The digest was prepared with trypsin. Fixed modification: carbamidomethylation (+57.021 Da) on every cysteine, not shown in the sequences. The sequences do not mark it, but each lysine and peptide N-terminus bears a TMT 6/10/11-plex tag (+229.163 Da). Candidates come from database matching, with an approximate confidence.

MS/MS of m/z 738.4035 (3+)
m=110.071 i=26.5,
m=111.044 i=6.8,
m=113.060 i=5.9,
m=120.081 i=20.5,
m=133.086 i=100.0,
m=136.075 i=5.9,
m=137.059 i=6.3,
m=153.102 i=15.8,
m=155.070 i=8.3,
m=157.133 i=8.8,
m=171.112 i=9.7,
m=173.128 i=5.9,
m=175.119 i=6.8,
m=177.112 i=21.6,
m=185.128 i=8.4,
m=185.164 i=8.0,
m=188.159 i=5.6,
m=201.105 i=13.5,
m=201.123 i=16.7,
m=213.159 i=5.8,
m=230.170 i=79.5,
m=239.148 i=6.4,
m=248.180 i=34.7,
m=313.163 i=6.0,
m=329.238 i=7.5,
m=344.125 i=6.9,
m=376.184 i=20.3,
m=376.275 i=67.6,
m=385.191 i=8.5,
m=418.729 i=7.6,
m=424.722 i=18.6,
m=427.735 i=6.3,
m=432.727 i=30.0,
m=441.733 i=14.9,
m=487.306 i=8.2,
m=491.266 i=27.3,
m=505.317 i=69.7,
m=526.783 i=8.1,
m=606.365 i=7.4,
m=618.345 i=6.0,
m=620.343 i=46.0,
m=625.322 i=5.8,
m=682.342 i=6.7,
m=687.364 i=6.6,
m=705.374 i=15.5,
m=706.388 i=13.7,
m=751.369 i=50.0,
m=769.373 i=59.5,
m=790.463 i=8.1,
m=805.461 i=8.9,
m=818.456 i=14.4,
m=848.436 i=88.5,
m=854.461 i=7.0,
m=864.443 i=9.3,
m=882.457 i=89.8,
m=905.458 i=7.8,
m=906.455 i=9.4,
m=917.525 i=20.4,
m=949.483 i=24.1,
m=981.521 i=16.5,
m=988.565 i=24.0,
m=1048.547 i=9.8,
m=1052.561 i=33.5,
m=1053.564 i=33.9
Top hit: M[+15.9949]FTGSIVAIVTPMDEK
Conf.: likely, 65%
Close rivals: M[+15.9949]FTGSIVALVTPMDEK, long shot, 35%
Fragment ions for the leading candidate:
- 882.457: b6
- 848.436: y5
- 230.170: tag ion
- 505.317: y2
- 376.275: y1
- 769.373: b5
- 751.369: b5-H2O
- 620.343: y3
- 1053.564: b8 iso1
- 1052.561: b8
- 949.483: y6
- 988.565: b8-CH4SO
- 120.081: immonium F
- 917.525: b7-CH4SO
- 424.722: y5^2+
- 201.123: int. SI
- 981.521: b7
- 705.374: b5-CH4SO
- 818.456: b6-CH4SO
- 1048.547: y7
- 171.112: int. VA
- 864.443: b6-H2O
- 157.133: int. AI-CO
- 185.128: int. AI
- 487.306: y2-H2O
- 185.164: int. IV-CO
- 854.461: a6
- 344.125: int. PMD
- 682.342: b4
- 618.345: b4-CH4SO
- 173.128: int. SI-CO
- 625.322: b3
- 213.159: int. IV